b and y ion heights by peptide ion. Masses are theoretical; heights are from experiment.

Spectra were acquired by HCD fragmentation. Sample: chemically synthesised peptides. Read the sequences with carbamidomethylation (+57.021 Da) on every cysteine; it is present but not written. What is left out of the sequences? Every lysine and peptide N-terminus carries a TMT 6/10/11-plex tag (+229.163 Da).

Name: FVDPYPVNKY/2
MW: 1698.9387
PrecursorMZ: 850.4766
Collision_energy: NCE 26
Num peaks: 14
377.239 10 b1
476.307 11 b2
539.339 3 y2
591.334 100 b3
653.382 6 y3
688.387 2 b4
759.940 10 b9++
849.503 26 y5
1012.567 2 y6
1047.571 3 b7
1109.619 81 y7
1161.614 1 b8
1224.646 10 y8
1323.715 5 y9

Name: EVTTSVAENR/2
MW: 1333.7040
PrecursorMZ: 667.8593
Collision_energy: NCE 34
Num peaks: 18
175.119 31 y1
289.162 100 y2
359.213 52 b1
418.204 3 y3
458.281 28 b2
489.242 6 y4
559.329 13 b3
588.310 4 y5
660.377 14 b4
675.342 9 y6
747.409 22 b5
776.390 9 y7
846.477 17 b6
877.437 20 y8
917.514 19 b7
976.506 21 y9
1046.557 27 b8
1160.600 7 b9

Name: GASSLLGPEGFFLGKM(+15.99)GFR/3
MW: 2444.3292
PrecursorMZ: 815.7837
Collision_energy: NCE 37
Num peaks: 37
120.081 23 immonium F
175.119 29 y1
287.192 14 b1
322.187 3 y2
358.229 18 b2
379.209 18 y3
445.261 16 b3
470.765 2 y6++
527.307 3 y7++
532.293 52 b4
600.842 5 y8++
645.377 100 b5
674.376 3 y9++
702.887 13 y10++
758.461 93 b6
815.482 97 b7
844.445 12 y13++
900.987 4 y14++
912.535 1 b8
940.524 6 y6
957.529 1 y15++
960.553 8 b15++
1041.578 18 b9
1044.561 2 y17++
1053.608 3 y7
1098.599 15 b10
1136.116 4 b18++
1200.676 3 y8
1245.668 8 b11
1347.745 2 y9
1392.736 4 b12
1404.766 2 y10
1505.820 2 b13
1533.809 1 y11
1562.842 2 b14
1630.861 2 y12
1687.883 2 y13

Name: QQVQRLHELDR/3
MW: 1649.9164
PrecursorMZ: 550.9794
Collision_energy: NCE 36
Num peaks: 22
175.119 100 y1
290.146 4 y2
335.169 8 y5++
358.229 11 b1
391.711 4 y6++
403.230 19 y3
435.261 19 b5++
486.287 16 b2
491.803 3 b6++
532.273 14 y4
533.791 3 y8++
560.333 19 b7++
583.325 4 y9++
585.356 16 b3
624.854 31 b8++
647.355 8 y10++
669.331 18 y5
681.396 11 b9++
713.414 7 b4
738.910 87 b10++
782.416 14 y6
1248.701 2 b8

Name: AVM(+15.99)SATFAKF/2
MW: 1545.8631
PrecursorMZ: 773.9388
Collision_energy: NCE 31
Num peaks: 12
301.207 53 b1
400.276 53 b2
523.344 20 y2
547.311 13 b3
594.381 27 y3
691.399 33 b9++
705.380 7 b5
741.450 100 y4
842.497 20 y5
913.534 20 y6
1000.567 20 y7
1147.602 7 y8

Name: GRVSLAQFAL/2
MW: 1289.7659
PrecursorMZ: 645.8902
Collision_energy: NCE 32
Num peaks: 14
132.102 4 y1
203.139 10 y2
350.207 4 y3
371.742 2 b5++
407.261 6 b6++
443.293 1 b2
471.290 56 b7++
544.824 88 b8++
580.343 100 b9++
742.477 2 b5
813.514 6 b6
941.573 15 b7
1088.641 5 b8
1159.678 1 b9

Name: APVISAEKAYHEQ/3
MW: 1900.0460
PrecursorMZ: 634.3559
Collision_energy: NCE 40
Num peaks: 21
147.076 7 y1
276.119 3 y2
301.207 82 b1
398.260 8 b2
413.178 28 y3
497.328 79 b3
502.772 2 y6++
576.241 3 y4
610.413 35 b4
627.895 64 b8++
647.278 2 y5
663.413 100 b9++
697.445 14 b5
702.870 1 y10++
744.945 52 b10++
768.482 7 b6
800.930 2 y12++
813.474 3 b11++
897.524 7 b7
1004.536 3 y6
1291.648 4 y9

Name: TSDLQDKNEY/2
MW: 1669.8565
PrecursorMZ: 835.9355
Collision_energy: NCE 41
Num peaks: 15
331.218 15 b1
418.250 9 b2
533.277 100 b3
623.856 2 b7++
646.361 20 b4
680.877 4 b8++
745.399 6 b9++
774.419 18 b5
782.425 32 y4
889.446 50 b6
897.452 12 y5
1025.510 7 y6
1138.594 11 y7
1253.621 2 y8
1340.653 6 y9

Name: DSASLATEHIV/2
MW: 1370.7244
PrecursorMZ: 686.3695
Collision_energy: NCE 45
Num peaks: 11
118.086 2 y1
231.170 5 y2
345.197 24 b1
368.229 3 y3
432.229 18 b2
503.266 36 b3
590.298 100 b4
703.382 68 b5
774.419 56 b6
875.467 20 b7
1004.510 13 b8

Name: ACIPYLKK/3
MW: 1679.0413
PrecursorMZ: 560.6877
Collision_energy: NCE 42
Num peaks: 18
301.207 36 b1
367.270 4 y2++
376.276 42 y1
423.812 9 y3++
461.238 100 b2
505.344 5 y4++
553.871 56 y5++
574.322 47 b3
610.413 6 y6++
652.894 3 b7++
671.375 3 b4
690.428 3 y7++
733.534 8 y2
834.438 9 b5
846.618 5 y3
947.522 5 b6
1009.681 4 y4
1106.734 26 y5

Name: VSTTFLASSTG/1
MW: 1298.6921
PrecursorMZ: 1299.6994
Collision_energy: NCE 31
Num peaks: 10
329.239 33 b1
416.271 17 b2
517.318 25 b3
618.366 57 b4
765.434 90 b5
878.518 100 b6
949.556 79 b7
1036.588 35 b8
1123.620 10 b9
1224.667 7 b10

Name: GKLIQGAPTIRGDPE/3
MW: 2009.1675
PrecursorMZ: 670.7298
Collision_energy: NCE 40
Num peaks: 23
148.060 8 y1
245.113 74 y2
287.135 4 y5++
287.192 10 b1
322.728 34 b2++
379.270 82 b3++
435.812 74 b4++
499.842 66 b5++
528.352 90 b6++
563.871 100 b7++
573.263 6 y5
612.397 6 b8++
644.450 12 b2
662.921 32 b9++
719.463 14 b10++
757.534 14 b3
870.618 6 b4
884.447 30 y8
1012.506 22 y10
1126.735 10 b7
1140.564 12 y11
1253.648 4 y12
1366.733 4 y13

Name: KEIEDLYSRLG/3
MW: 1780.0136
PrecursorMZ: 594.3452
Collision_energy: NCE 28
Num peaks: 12
189.123 4 y2
294.218 5 b1++
358.739 30 b2++
415.281 17 b3++
479.802 20 b4++
537.316 100 b5++
675.389 12 b7++
708.404 35 y6
718.906 3 b8++
823.431 7 y7
952.473 6 y8
1065.557 4 y9

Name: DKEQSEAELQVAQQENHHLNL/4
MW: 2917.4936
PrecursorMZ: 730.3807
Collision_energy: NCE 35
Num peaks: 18
246.145 3 y2
345.197 4 b1
416.252 3 b3++
480.282 7 b4++
496.288 5 y4
523.798 7 b5++
588.319 30 b6++
623.838 32 b7++
633.347 2 y5
688.359 100 b8++
744.901 31 b9++
747.390 1 y6
808.930 28 b10++
858.464 4 b11++
876.432 1 y7
893.983 2 b12++
1004.491 1 y8
1203.587 2 y10